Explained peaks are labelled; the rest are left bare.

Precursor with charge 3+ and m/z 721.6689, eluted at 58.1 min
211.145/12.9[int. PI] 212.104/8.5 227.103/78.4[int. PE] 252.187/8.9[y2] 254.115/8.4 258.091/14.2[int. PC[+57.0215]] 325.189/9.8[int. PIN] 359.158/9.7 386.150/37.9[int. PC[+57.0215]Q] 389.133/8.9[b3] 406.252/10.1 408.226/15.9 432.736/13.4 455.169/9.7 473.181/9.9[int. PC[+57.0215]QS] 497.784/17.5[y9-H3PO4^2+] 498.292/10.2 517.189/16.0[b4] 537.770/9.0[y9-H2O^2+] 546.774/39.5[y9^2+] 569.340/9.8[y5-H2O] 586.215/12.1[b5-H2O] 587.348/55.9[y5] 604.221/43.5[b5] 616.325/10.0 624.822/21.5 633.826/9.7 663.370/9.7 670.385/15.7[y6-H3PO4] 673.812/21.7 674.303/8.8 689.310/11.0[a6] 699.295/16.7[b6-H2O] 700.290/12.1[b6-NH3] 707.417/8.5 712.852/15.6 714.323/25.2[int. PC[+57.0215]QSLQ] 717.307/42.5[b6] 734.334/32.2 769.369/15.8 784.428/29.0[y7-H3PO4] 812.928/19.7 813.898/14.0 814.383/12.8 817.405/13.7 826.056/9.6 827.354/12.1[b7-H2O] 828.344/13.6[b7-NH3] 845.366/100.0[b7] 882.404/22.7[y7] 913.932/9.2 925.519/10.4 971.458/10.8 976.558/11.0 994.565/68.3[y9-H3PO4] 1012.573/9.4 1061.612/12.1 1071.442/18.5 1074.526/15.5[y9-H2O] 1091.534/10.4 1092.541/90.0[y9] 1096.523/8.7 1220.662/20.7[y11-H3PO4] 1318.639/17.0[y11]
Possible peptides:
* MPC[+57.0215]QSLQPEPINT[+79.9663]PTHTK[+4.0251] (prob. 0.90)
* PMC[+57.0215]QSLQPEPINT[+79.9663]PTHTK[+4.0251] (prob. 0.05)
PTMs: carbamidomethylation on C3, phosphorylation on T13 and a SILAC label on K18; Matched intensity: 69%; Organism: Homo sapiens; Measured neutral mass: 2161.985 Da; Order taken from the database: M1-C3, P8-E9, P10-I11, N12-T13, P14-H16, T17-K18

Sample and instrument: The sample was obtained from Homo sapiens. Recorded for this sample: strain: Jurkat (CD22BBz CAR clone) co-incubated with NALM6; material: cells; time: 15 min co-incubation; extract: phosphopeptides (TiO2 and Fe-NTA enrichment); fraction: high pH fraction 11. The proteins were cleaved with trypsin. Fragmentation by HCD; spectra measured on Q Exactive HF-X.